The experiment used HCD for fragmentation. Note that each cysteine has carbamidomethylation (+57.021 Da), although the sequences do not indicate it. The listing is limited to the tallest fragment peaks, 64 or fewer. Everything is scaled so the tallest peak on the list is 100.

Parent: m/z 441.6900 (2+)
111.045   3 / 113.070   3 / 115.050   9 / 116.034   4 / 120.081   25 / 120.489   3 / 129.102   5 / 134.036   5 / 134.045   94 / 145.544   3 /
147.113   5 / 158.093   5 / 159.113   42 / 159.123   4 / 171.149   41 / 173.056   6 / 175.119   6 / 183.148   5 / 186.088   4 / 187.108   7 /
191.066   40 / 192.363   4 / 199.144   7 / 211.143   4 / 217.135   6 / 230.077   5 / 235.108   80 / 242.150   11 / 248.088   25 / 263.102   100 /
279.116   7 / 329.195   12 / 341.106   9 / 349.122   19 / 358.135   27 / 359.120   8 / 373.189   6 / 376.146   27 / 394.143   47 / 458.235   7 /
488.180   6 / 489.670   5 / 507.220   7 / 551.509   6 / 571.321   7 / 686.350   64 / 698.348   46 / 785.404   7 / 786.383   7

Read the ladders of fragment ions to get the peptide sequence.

Charge 2+ and m/z 441.6900 put the neutral mass of the precursor at 881.365 Da.

y ions in order from the C-terminus, measured from water plus a proton (19.018):
y1 134.045: +115.027 = D
y2 191.066: +57.021 = G
y3 248.088: +57.022 = G
y4 376.146: +128.058 = Q
Last y -> MH+ (whole peptide): 506.23 = a stretch of undetermined residues

With a proton (1.007) as the starting point, the b ladder from the N-terminus reads:
b2 263.102: +262.095 = maybe D + F, or M + M; order not shown
b3 394.143: +131.041 = M

From b 394.143, y 376.146 and the neutral mass: 113.09 = L/I

Sequence with mass gaps: [262.095]MLQGGD. Any L could be I.

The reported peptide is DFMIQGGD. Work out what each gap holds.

- DF: calculated 262.095, observed 262.095
The whole peptide comes to 881.359 Da, against 881.365 measured.

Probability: 90%
Annotated peaks: 134.045 [y1], 191.066 [y2], 248.088 [y3], 376.146 [y4], 263.102 [b2], 394.143 [b3], 116.034 [y1-H2O], 173.056 [y2-H2O], 230.077 [y3-H2O], 358.135 [y4-H2O], 359.120 [y4-NH3], 235.108 [a2], 115.050 [int(GG)], 158.093 [int(QG-CO)], 186.088 [int(QG)], 242.150 [int(IQ)], 279.116 [int(FM)], 373.189 [int(MIQ)], 120.081 [immonium F]